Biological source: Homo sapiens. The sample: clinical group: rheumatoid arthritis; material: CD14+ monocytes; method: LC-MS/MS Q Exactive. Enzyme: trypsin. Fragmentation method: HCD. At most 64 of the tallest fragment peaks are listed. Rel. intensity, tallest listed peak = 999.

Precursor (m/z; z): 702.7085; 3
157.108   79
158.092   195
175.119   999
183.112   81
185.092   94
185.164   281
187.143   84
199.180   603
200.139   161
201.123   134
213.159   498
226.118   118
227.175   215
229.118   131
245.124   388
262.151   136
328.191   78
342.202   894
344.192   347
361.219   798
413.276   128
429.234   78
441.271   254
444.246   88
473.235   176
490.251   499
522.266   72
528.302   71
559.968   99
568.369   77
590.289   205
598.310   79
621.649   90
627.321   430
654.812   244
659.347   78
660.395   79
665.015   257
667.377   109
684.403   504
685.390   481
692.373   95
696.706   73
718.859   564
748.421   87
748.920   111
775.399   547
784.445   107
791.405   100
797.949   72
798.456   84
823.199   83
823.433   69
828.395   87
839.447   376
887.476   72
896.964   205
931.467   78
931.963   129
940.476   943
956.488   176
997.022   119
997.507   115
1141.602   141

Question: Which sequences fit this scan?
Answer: {"LLSDKLKEAETRAEFAER": "99%"}

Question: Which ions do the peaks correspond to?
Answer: {"157.11": "y1-H2O+", "158.09": "y1-NH3+", "175.12": "y1+", "183.11": "internal LS-H2O", "199.18": "a2+", "201.12": "internal LS", "227.18": "b2+", "429.23": "b4+", "444.25": "internal LSDK", "490.25": "y8++", "522.27": "y4+", "590.29": "y10++", "598.31": "y15+++", "627.32": "y16+++", "654.81": "y11++", "665.02": "y17+++", "696.71": "prec-H2O+++", "718.86": "y12++", "775.40": "y13++", "839.45": "y14++", "896.96": "y15++", "931.47": "y16-H2O++", "931.96": "y16-NH3++", "940.48": "y16++", "997.02": "y17++"}